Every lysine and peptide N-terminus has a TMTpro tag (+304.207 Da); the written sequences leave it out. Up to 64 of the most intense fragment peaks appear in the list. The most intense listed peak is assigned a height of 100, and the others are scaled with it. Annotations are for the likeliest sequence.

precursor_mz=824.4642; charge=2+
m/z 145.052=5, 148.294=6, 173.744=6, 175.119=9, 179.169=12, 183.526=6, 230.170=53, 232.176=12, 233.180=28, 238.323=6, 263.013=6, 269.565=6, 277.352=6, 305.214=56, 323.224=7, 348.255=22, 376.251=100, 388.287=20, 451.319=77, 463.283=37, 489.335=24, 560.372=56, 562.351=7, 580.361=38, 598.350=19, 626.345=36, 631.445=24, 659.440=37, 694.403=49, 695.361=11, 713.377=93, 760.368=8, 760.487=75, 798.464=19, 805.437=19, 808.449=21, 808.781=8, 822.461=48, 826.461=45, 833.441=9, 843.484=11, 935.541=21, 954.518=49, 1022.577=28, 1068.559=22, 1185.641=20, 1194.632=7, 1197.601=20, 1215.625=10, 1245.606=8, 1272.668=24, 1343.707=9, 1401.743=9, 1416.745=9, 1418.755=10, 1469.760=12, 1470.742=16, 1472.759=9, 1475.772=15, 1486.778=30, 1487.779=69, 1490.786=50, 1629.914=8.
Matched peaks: 305.214 (intact tag); 348.255 (a1); 376.251 (b1); 451.319 (y1); 463.283 (b2); 562.351 (y2-H2O); 580.361 (y2); 598.350 (a3); 626.345 (b3); 694.403 (y3); 695.361 (b4-H2O); 713.377 (b4); 798.464 (a5); 805.437 (y4-NH3); 808.449 (b5-H2O); 822.461 (y4); 826.461 (b5); 935.541 (y5); 954.518 (b6); 1022.577 (y6); 1068.559 (b7); 1185.641 (y7); 1197.601 (b8); 1272.668 (y8)
Putative peptide: ASYSIQNEK
How sure: 99%
Other candidates: none found
Modified residues: only the fixed ones
Formula: C60[13C]14H120N14[15N]4O23
Theoretical neutral mass: 1646.9125 Da
Error: +0.8 ppm
Share of listed intensity explained: 55%
Bond coverage: 8 of 8
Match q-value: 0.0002
Protein: Phospholipid scramblase 4 (Plscr4, P58196)
Residues: 227-235
Species: Mus musculus
Precursor neutral mass: 1646.914 Da

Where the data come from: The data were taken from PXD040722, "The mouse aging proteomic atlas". Species sampled: Mus musculus. The protein sample was treated with trypsin for digestion. The mass spectrometer was Orbitrap Fusion Lumos.